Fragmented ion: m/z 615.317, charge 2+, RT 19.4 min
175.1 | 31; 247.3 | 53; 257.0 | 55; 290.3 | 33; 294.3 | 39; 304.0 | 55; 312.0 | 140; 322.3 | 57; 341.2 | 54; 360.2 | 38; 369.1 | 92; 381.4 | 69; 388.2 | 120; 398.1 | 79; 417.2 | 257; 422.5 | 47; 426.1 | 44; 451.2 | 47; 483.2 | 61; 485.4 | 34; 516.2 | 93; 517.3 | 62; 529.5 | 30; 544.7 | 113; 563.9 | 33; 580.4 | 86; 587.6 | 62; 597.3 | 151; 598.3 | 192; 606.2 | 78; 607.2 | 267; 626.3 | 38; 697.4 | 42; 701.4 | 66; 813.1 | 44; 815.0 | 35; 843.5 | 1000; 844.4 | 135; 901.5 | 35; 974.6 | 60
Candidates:
* VDGGSLNAVNQR [99%]
Modified residues: none | Intensity explained: 25% | Protein match: Dockerin domain-containing protein (CPZ25_008885, A0A4P9C7K0)
Fragment assignments:
175.1: y1
417.2: y3
516.2: y4
701.4: y6
901.5: y8
398.1: b5-H2O
626.3: b7-NH3
697.4: b8-NH3
388.2: a5
607.2: p-NH3²⁺

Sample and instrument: The sample material stems from Eubacterium maltosivorans. Sample conditions: material: cells; time: late exponential phase. The peptides result from digestion with trypsin. Instrument and fragmentation method: LTQ Orbitrap, CID. Expect fragment mass errors of up to 0.5 m/z.